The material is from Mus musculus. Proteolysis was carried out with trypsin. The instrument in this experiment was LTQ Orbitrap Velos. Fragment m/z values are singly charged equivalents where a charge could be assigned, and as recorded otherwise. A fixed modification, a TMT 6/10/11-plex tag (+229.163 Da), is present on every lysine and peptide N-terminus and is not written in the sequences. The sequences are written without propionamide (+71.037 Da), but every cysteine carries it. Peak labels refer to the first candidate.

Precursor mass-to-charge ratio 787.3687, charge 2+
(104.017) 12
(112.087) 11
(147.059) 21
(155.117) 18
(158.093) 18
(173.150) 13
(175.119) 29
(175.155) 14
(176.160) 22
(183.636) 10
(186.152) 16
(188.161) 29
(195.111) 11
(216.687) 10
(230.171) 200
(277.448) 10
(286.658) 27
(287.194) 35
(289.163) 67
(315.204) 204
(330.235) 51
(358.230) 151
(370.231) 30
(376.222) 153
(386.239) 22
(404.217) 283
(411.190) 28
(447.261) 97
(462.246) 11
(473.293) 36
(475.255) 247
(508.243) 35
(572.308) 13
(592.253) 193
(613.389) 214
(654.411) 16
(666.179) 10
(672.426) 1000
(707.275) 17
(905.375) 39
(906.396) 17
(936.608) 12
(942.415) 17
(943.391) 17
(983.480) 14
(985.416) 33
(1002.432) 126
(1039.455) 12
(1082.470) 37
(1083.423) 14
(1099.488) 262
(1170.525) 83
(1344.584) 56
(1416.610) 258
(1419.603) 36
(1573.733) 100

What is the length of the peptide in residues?
Its length is 12 residues.

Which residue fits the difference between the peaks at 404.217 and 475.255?
The step is 71.038; alanine (A) has residue mass 71.037 and matches it.

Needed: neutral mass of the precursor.
The neutral mass is 1572.723 Da, from (m/z − 1.00728) × 2.

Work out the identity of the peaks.
- 112.087: R-NH3 immonium
- 158.093: y1-NH3
- 175.119: y1
- 230.171: intact tag
- 289.163: y3
- 376.222: a1
- 404.217: b1
- 411.190: int. PPTD
- 447.261: a2
- 475.255: b2
- 508.243: int. PPPTD
- 572.308: b3
- 592.253: y5
- 707.275: y6
- 905.375: y8
- 985.416: y9-NH3
- 1002.432: y9
- 1082.470: y10-NH3
- 1099.488: y10
- 1170.525: y11
- 1573.733: parent

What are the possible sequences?
1. CAPPPTDCEGGR | 0.99

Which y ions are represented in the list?
y1, y3, y5, y6, y8, y9, y10 and y11.

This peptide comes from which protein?
Serine protease HTRA1 (Htra1, Q9R118), residues 46 to 57.

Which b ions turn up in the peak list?
b1, b2 and b3.